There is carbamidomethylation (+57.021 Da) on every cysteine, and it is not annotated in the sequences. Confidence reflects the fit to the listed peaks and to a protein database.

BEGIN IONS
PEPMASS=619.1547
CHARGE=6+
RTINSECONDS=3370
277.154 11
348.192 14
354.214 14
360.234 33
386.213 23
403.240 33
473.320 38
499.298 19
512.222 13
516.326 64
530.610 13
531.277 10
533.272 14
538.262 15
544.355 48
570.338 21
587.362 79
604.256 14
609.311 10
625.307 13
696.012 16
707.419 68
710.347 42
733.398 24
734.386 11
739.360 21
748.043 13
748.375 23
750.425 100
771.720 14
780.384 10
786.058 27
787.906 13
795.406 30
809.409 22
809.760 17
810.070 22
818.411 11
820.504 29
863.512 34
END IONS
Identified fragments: 360.23 -> y3 | 473.32 -> y4 | 544.36 -> y5 | 707.42 -> y6 | 354.21 -> y6++ | 820.50 -> y7 | 538.26 -> b5 | 795.41 -> b8 | 348.19 -> internal IYA | 512.22 -> internal PHYN | 625.31 -> internal PHYNL
Possible sequences:
#1 LSAEHGSLHK(+114.03)NTMFVPHYNLNANSIIYALKGR 25%
Neutral mass: 3708.885 Da

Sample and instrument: Proteins were proteolysed with trypsin. The technique used to fragment the peptides was HCD.